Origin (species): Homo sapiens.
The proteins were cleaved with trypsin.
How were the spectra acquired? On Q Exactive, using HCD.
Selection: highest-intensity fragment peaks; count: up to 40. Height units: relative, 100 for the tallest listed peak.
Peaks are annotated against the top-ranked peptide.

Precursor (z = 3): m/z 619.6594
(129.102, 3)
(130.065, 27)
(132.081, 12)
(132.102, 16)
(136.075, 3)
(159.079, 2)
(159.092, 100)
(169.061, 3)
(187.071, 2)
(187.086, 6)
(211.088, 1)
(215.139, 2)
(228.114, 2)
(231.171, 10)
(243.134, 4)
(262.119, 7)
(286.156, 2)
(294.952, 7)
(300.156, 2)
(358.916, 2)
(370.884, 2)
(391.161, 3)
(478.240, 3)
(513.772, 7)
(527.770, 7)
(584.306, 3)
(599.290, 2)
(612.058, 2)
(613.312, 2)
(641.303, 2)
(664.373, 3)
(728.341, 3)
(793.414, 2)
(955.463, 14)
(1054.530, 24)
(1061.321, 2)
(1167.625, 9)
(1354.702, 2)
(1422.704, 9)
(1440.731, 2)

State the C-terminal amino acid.
Leucine or isoleucine, i.e. L/I.

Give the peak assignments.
{"y1": 132.102, "y2": 231.171, "b2": 262.119, "b3": 391.161, "b5": 641.303, "b6": 728.341, "b8": 955.463, "b8++": 478.240, "b9": 1054.530, "b9++": 527.770, "b10": 1167.625, "b10++": 584.306, "b13": 1440.731, "b13-H2O": 1422.704, "a5": 613.312, "internal-EG-H2O": 169.061, "internal-EG": 187.071, "internal-EI-CO": 215.139, "internal-EI": 243.134, "internal-WV": 286.156, "internal-LEG": 300.156, "immonium W": 159.092}

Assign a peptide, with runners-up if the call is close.
FNEIHSLNVLEGSWVL
Confidence: confident, 99%
Lower-ranked matches: -

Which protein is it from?
Gamma-crystallin D (CRYGD, P07320), residues 118 to 133.